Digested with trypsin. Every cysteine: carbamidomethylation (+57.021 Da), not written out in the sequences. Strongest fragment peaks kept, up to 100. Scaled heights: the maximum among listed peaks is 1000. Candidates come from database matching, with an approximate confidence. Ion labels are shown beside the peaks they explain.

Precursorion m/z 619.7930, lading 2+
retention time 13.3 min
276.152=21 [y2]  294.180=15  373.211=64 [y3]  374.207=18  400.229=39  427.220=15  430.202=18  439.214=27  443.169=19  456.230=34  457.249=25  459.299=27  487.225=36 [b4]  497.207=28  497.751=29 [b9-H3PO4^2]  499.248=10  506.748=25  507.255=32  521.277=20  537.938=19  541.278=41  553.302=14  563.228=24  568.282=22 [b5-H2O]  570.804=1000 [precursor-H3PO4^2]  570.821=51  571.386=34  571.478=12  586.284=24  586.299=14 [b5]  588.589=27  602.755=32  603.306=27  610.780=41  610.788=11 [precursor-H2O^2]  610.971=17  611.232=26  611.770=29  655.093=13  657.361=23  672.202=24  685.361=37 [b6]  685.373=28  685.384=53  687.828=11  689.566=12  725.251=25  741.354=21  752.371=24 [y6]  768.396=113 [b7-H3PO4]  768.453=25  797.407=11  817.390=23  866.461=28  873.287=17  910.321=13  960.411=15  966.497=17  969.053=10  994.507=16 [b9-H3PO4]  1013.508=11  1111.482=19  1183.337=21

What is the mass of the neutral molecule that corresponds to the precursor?
Applying (m/z − 1.00728) × 2 yields 1237.571 Da.

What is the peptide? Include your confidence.
SRNEVVT[+79.9663]PEK
Conf.: 99%
Other contenders: none

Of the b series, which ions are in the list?
b4, b5 and b6.